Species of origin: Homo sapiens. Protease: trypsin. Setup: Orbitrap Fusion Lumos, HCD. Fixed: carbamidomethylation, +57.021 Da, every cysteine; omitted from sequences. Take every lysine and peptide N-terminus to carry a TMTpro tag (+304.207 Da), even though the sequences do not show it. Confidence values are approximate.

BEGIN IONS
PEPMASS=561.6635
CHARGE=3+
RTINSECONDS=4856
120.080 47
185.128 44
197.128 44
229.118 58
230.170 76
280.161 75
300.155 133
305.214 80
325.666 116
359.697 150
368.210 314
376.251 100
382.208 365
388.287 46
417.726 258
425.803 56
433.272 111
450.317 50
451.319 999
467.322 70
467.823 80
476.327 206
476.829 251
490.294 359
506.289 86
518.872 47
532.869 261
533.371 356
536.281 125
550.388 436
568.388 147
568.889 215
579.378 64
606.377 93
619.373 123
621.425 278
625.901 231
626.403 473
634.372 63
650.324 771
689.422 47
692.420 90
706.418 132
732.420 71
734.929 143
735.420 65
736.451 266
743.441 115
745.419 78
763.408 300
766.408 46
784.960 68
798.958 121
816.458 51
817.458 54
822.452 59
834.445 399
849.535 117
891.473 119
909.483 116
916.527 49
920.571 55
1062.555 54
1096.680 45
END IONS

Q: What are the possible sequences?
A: ACNIALDAVK 99%

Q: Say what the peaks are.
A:
451.319: y1
650.324: b3
550.388: y2
834.445: b5
763.408: b4
621.425: y3
736.451: y4
300.155: int(ALD)
536.281: b2
849.535: y5
376.251: b1
305.214: cleaved tag
229.118: int(LD)
920.571: y6
1062.555: b7
185.128: int(IA)